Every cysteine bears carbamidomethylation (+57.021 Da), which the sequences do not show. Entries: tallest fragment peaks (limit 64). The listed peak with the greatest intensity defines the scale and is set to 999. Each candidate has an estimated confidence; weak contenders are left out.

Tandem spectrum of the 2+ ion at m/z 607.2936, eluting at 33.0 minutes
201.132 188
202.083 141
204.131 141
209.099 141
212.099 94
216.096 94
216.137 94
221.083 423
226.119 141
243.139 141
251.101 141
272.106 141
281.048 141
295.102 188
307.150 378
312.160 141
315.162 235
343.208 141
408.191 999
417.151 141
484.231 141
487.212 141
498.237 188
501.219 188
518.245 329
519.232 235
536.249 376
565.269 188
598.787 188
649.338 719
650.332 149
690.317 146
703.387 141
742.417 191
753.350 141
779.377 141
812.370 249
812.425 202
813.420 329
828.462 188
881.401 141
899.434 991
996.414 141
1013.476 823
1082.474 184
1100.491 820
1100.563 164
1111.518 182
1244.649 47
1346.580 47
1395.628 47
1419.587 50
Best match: ISNSYLQTCK
Conf.: 90%
Other possibilities: none found
Modified residues: only the fixed ones; Calculated monoisotopic mass: 1212.5809 Da; Measured neutral mass: 1212.573 Da; Residues whose order the peaks leave open: S4-Y5, T8-K10
Fragment annotation:
201.132 188 unassigned
202.083 141 int. SN
204.131 141 unassigned
209.099 141 unassigned
212.099 94 unassigned
216.096 94 unassigned
216.137 94 unassigned
221.083 423 unassigned
226.119 141 unassigned
243.139 141 unassigned
251.101 141 int. SY
272.106 141 unassigned
281.048 141 unassigned
295.102 188 unassigned
307.150 378 unassigned
312.160 141 unassigned
315.162 235 b3
343.208 141 unassigned
408.191 999 y3
417.151 141 unassigned
484.231 141 unassigned
487.212 141 unassigned
498.237 188 y8-H2O++
501.219 188 unassigned
518.245 329 y4-H2O
519.232 235 y4-NH3
536.249 376 y4
565.269 188 b5
598.787 188 precursor-NH3++
649.338 719 y5
650.332 149 unassigned
690.317 146 unassigned
703.387 141 unassigned
742.417 191 unassigned
753.350 141 unassigned
779.377 141 unassigned
812.370 249 unassigned
812.425 202 unassigned
813.420 329 unassigned
828.462 188 unassigned
881.401 141 unassigned
899.434 991 y7
996.414 141 unassigned
1013.476 823 y8
1082.474 184 y9-H2O
1100.491 820 y9
1100.563 164 unassigned
1111.518 182 unassigned
1244.649 47 unassigned
1346.580 47 unassigned
1395.628 47 unassigned
1419.587 50 unassigned

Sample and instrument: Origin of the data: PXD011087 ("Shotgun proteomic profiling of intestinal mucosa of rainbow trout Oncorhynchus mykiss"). Sample: Oncorhynchus mykiss. The sample: material: posterior intestinal mucosa; treatment: mock exposure (sterile tryptic soya broth); time: 3 days post exposure; extract: FASP tryptic digest. Digestion was done with trypsin. Mass spectrometer used: TripleTOF 5600.